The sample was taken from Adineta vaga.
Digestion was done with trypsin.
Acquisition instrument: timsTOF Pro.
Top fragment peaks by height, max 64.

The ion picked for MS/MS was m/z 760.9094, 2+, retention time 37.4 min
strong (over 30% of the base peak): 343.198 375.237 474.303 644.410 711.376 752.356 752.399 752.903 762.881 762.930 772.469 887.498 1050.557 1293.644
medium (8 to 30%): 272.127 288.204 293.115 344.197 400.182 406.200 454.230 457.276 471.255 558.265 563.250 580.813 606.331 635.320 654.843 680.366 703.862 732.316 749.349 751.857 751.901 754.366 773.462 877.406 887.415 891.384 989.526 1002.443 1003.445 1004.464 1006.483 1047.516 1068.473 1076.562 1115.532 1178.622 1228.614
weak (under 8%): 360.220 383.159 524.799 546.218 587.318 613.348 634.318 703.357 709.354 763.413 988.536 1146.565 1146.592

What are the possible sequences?
VKDQYDQGLVSLR, probability 99%

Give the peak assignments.
288.204 is y2 | 375.237 is y3 | 474.303 is y4 | 644.410 is y6 | 772.469 is y7 | 887.498 is y8 | 1050.557 is y9 | 1178.622 is y10 | 1293.644 is y11 | 711.376 is y12²⁺ | 343.198 is b3 | 471.255 is b4 | 634.318 is b5 | 749.349 is b6 | 877.406 is b7 | 1047.516 is b9 | 1146.592 is b10 | 457.276 is y4-NH3 | 580.813 is y10-H2O²⁺ | 454.230 is b4-NH3 | 732.316 is b6-NH3 | 751.901 is parent-H2O²⁺ | 752.399 is parent-NH3²⁺ | 752.903 is parent-NH3²⁺+i

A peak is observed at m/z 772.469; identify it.
m/z 772.469 is due to y7, that is, the last 7 residues (QGLVSLR), charge 1+.

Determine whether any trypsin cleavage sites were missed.
After K2; 1 in total.

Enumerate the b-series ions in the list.
b3, b4, b5, b6, b7, b9 and b10.

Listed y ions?
y2, y3, y4, y6, y7, y8, y9, y10, y11 and y12.